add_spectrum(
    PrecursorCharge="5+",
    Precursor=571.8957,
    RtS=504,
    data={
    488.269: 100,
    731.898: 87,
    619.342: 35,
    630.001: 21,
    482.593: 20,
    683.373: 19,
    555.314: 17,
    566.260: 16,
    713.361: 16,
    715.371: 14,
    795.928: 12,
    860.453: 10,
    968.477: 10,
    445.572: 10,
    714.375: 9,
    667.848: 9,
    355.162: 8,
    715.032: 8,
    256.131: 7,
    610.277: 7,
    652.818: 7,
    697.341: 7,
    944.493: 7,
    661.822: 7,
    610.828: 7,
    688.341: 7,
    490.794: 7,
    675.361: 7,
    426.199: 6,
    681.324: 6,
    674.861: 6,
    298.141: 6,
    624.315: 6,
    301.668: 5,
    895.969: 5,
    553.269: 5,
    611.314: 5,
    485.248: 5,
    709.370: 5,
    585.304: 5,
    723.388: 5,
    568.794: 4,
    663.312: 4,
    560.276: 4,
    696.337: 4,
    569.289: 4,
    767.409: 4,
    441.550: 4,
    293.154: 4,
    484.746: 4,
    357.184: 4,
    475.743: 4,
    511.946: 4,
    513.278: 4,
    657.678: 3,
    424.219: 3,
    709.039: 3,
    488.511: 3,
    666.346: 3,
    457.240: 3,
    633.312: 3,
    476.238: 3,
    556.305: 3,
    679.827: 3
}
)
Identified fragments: 256.131 [PGT internal]; 293.154 [b5++]; 298.141 [PAE internal]; 355.162 [PAEG internal]; 357.184 [b6++]; 424.219 [PGTPA internal]; 426.199 [PAEGA internal]; 457.240 [b4]; 475.743 [b9-H2O++]; 476.238 [b9-NH3++]; 484.746 [b9++]; 488.269 [y12+++]; 490.794 [y8++]; 511.946 [y13+++]; 513.278 [KQQQ internal]; 555.314 [y9++]; 560.276 [b11-NH3++]; 568.794 [b11++]; 585.304 [b5]; 610.828 [y10-NH3++]; 619.342 [y10++]; 630.001 [y17+++]; 633.312 [b12++]; 652.818 [b13-H2O++]; 661.822 [b13++]; 674.861 [y11-NH3++]; 675.361 [y11-NH3++ 13C]; 683.373 [y11++]; 688.341 [b14-H2O++]; 696.337 [b6-NH3]; 697.341 [b14++]; 713.361 [b6]; 715.032 [y20+++]; 715.371 [y20+++ 13C]; 723.388 [y12-NH3++]; 731.898 [y12++]; 767.409 [y13++]; 795.928 [y14++]; 860.453 [y15++]; 895.969 [y16++]; 944.493 [y17++]; 968.477 [b9]
Peptide candidates:
- AEKQQQPGTPAEGAPQQEQAQRPPRK 0.99
PTMs: none | Error: -0.5 ppm | Bond coverage: 13 of 25 | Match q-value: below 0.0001 | Protein: OB-fold nucleic acid binding domain protein (MXAN_2808, Q1D8J8) | Location: 381-406 | Measured neutral mass: 2854.442 Da

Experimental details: Origin (species): Myxococcus xanthus DK 1622. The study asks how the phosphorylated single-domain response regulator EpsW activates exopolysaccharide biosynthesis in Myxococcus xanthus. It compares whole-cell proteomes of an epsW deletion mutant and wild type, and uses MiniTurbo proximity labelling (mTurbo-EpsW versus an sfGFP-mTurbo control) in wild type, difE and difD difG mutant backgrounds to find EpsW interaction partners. Conditions of this sample: strain: DK1622 background; material: cells. Proteolysis was carried out with trypsin. Setup: Orbitrap Exploris 480, HCD.